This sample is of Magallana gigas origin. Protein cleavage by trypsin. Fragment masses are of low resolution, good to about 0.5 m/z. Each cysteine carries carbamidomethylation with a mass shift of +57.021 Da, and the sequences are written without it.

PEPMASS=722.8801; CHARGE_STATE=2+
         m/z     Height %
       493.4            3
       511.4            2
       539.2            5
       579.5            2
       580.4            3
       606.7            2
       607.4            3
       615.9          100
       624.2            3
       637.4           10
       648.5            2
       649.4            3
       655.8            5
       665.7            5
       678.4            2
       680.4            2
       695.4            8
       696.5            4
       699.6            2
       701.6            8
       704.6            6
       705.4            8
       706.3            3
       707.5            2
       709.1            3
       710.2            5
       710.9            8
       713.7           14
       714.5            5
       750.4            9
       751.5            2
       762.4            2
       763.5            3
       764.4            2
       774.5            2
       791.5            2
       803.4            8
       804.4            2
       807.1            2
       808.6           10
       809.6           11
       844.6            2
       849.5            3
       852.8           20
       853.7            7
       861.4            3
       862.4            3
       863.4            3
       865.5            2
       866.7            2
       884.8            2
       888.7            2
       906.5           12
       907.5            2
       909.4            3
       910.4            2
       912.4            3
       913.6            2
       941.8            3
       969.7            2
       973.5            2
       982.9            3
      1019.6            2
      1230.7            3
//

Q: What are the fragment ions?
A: y5 493.4, y6 580.4, y7 637.4, y8 750.4, y9 849.5, y10 906.5, y13 1230.7, y13 2+ 615.9, b5 539.2, b7 695.4, b8 808.6, b9 865.5, b7-NH3 678.4, b8-NH3 791.5, a5 511.4, precursor-H2O 2+ 713.7, b7 iso1 696.5, y8 iso1 751.5, y10 iso1 907.5

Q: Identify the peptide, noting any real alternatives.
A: DVPNIGVIGSGGGFR - 0.99

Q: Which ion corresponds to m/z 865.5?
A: The signal at m/z 865.5 is annotated b9: the first 9 residues (DVPNIGVIG), charge 1+.

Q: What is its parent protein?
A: Phospholipase A2 (CGI_10008962, K1P6P4), residues 229 to 243.